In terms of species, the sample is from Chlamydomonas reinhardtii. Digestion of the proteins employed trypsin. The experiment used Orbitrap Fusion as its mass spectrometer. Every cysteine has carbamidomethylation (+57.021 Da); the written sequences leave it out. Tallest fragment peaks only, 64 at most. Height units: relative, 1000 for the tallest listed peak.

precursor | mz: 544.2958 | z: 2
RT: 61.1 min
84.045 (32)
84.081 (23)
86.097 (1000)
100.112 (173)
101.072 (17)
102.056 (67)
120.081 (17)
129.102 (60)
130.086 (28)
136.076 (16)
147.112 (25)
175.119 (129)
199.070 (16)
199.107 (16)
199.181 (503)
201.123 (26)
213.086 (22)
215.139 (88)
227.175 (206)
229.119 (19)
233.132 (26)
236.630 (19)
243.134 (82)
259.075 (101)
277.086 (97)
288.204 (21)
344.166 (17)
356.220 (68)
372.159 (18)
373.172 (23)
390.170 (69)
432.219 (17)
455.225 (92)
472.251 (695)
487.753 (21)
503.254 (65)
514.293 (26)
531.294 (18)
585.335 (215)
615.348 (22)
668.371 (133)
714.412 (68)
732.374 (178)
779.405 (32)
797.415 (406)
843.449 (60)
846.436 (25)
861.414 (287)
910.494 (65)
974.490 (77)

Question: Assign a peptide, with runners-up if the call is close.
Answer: ILEM(ox)IPAER (confidence 0.99)

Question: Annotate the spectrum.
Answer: immonium E-H2O 84.05, immonium L/I 86.10, immonium E 102.06, y1 175.12, a2 199.18, internal LE-CO 215.14, b2 227.18, y4^2+ 236.63, internal LE 243.13, internal EM(ox)-H2O 259.08, internal EM(ox) 277.09, b3 356.22, internal LEM(ox)-H2O 372.16, internal LEM(ox) 390.17, y4-NH3 455.23, y4 472.25, y8^2+ 487.75, b4 503.25, y5 585.34, y6-CH4SO 668.37, y6 732.37, y7-CH4SO 797.42, y7 861.41, y8-CH4SO 910.49, y8 974.49

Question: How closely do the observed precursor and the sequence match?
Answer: By calculation the m/z is 544.2944, which means an error of +2.5 ppm.

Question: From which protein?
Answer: Uncharacterized protein (CHLRE_13g576400v5, A8HT91), residues 306 to 314.

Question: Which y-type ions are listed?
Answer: y1, y4, y5, y6, y7 and y8.

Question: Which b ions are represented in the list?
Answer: b2, b3 and b4.